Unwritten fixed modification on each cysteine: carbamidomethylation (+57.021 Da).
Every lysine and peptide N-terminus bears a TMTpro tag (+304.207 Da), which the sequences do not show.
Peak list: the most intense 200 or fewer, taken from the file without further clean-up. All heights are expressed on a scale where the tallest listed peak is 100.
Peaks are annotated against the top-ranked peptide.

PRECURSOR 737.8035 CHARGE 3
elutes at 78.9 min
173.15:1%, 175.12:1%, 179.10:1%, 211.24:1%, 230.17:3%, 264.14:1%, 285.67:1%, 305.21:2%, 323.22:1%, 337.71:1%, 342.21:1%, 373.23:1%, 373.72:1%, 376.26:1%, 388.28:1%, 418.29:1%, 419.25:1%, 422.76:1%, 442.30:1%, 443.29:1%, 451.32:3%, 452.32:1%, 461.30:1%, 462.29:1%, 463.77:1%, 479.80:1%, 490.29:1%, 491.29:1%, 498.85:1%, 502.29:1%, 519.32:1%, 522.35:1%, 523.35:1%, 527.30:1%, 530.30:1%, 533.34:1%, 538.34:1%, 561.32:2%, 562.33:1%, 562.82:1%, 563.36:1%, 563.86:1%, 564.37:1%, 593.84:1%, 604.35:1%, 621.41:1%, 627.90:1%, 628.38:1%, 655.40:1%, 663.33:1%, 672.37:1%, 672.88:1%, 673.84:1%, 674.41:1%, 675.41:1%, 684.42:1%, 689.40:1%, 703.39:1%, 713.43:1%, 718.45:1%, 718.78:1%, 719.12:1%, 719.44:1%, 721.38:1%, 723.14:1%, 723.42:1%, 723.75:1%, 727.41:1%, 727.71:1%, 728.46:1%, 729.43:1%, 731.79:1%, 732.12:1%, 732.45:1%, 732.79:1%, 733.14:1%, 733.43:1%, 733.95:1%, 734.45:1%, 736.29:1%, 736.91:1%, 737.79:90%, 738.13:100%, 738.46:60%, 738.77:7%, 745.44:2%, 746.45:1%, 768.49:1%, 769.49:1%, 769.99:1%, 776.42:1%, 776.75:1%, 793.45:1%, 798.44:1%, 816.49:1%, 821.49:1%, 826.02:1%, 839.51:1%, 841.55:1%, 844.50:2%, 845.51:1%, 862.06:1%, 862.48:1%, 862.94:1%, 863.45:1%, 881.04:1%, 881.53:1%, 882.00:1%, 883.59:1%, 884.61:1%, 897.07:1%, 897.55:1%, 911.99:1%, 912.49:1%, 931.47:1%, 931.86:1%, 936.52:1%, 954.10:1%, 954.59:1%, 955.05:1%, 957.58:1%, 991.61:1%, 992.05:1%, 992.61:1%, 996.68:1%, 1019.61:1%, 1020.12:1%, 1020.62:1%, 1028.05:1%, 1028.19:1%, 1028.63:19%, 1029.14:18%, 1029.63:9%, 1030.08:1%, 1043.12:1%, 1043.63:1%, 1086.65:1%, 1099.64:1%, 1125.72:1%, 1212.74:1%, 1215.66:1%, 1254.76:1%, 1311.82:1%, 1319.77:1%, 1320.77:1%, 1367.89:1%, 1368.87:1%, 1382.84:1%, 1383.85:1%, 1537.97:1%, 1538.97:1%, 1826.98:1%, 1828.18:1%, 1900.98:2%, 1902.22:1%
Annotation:
y1: 451.32
y3: 996.68
y3^2: 498.85
y4^2: 563.36
y5: 1254.76
y5^2: 627.90
y6: 1367.89
y8: 1537.97
y8^2: 769.49
y9^2: 826.02
y11^2: 897.07
b1: 419.25
b2: 490.29
b3: 561.32
b4: 674.41
b5: 745.44
b6: 844.50
b7: 957.58
b8: 1086.65
b9: 1215.66
b11^2: 881.04
a2: 462.29
a3: 533.34
p-H2O^3: 731.79
p-NH3^3: 732.12
p^3: 737.79
whole tag: 305.21
y1 13C: 452.32
b2 13C: 491.29
y4^2 13C: 563.86
p-NH3^3 13C: 732.45
p-NH3^3 13C2: 732.79
p^3 13C: 738.13
p^3 13C2: 738.46
y8^2 13C: 769.99
b6 13C: 845.51
b11^2 13C: 881.53
y8 13C: 1538.97
ID: NAAIAVLEELKK
Confidence: fairly high, 90%
Close rivals: -
Modifications: only the fixed ones
Calculated mass: 2210.3820 Da
Error: +3.0 ppm
Bonds covered: 10 of 11
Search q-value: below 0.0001
Precursor neutral mass: 2210.389 Da

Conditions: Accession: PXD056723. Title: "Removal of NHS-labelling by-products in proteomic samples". Species listed for the study: Homo sapiens and Bos taurus. Tryptic digests labelled with TMTpro, quenched/treated with Tris, hydroxylamine or methylamine (or methanol, ammonium hydroxide for protein mix, 3 h); channels pooled and phosphopeptides enriched with magnetic Zr IMAC beads; LC-MS/MS on Orbitrap Ascend. Recorded for this sample: strain: Expi293; material: cell line tryptic peptides; treatment: Tris quench. Cleaved with trypsin. The instrument in this experiment was Orbitrap Ascend; ions were fragmented by HCD.